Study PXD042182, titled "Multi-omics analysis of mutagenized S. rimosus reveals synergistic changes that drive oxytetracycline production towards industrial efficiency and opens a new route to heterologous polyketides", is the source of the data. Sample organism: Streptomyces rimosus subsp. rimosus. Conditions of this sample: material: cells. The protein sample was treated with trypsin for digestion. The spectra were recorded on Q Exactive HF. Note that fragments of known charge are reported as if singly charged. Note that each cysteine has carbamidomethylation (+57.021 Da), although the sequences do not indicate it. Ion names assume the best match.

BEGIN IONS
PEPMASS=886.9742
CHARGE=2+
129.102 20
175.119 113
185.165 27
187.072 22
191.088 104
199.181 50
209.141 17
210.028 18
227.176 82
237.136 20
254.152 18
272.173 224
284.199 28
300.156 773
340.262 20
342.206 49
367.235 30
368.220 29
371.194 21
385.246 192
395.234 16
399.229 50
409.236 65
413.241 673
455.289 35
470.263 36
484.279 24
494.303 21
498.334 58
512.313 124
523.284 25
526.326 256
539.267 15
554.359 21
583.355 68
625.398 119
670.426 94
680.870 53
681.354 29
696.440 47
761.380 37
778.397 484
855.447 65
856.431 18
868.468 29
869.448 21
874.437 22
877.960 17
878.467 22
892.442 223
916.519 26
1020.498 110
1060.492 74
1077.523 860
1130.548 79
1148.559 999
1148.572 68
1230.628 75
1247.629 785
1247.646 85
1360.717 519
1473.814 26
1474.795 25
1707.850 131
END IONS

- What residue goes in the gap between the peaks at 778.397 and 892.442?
  The gap comes to 114.045. The residue that fits is asparagine (N), residue mass 114.043.

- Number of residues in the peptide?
  Residues: 17.

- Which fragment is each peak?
    175.119 y1 +R
  272.173 y2 +P
  409.236 y3 +H
  681.354 y6 +GTN
  778.397 y7 +P
  892.442 y8 +N
  1020.498 y9 +Q
  1077.523 y10 +G
  539.267 y10^2
  1148.559 y11 +A
  1247.629 y12 +V
  1360.717 y13 +I
  1473.814 y14 +I
  187.072 b2 +AD
  300.156 b3 +L
  413.241 b4 +I
  526.326 b5 +I
  625.398 b6 +V
  696.440 b7 +A
  761.380 y7-NH3
  874.437 y8-H2O
  1060.492 y10-NH3
  1130.548 y11-H2O
  395.234 b4-H2O
  385.246 a4
  498.334 a5
  878.467 p-NH3^2
  199.181 internal LI-CO
  227.176 internal LI
  284.199 internal IVA
  340.262 internal LII
  342.206 internal DLI
  455.289 internal DLII

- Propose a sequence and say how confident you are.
  ADLIIVAGQNPGTNHPR
Match probability: 0.99

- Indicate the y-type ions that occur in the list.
  y1, y2, y3, y6, y7, y8, y9, y10, y11, y12, y13 and y14.

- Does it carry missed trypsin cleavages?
  No site was missed.

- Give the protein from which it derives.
  Formate dehydrogenase H (fdhF, A0ABY3Z8J0), residues 221 to 237.

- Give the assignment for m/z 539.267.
  The signal at m/z 539.267 is annotated y10^2: the last 10 residues (GQNPGTNHPR), charge 2+.